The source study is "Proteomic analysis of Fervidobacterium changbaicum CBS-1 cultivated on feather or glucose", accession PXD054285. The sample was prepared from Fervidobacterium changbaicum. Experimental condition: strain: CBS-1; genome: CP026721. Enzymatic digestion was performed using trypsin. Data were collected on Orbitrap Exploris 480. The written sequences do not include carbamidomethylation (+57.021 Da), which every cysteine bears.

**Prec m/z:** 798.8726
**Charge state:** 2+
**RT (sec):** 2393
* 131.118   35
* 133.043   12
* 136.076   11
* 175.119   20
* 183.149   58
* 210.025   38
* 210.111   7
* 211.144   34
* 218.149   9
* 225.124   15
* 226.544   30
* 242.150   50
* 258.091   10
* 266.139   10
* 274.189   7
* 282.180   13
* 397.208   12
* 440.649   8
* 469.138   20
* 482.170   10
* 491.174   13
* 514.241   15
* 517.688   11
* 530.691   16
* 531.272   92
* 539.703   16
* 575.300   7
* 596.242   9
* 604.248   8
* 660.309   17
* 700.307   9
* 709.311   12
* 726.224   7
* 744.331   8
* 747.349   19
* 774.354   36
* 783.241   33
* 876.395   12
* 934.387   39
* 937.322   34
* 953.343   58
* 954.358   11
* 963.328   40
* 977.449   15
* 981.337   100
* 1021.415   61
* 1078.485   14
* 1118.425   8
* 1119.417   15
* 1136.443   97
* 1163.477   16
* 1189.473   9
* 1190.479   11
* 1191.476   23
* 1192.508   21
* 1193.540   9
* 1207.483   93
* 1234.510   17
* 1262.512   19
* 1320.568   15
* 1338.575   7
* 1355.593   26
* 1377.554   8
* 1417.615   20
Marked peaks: imm(Y) 136.076; y2 218.149; b2-NH3 225.124; b2 242.150; y5 575.300; y7 747.349; y8 876.395; y9 977.449; y10 1078.485; y12-NH3 1338.575; y12 1355.593
Sequence: LQYNTTEGDDELAK [fairly high, 90%]
Calculated mass: 1595.7315 Da; Precursor mass error: -0.5 ppm; Bond coverage: 7 of 13; Protein: PLP-dependent aminotransferase family protein (CBS1_01045, A0ABX5QUP2); Neutral mass: 1595.731 Da; Specificity: one end was not made by the enzyme; Residues the ladder does not order: L1-Q2, Y3-N4, G8-D9, D10-L12, A13-K14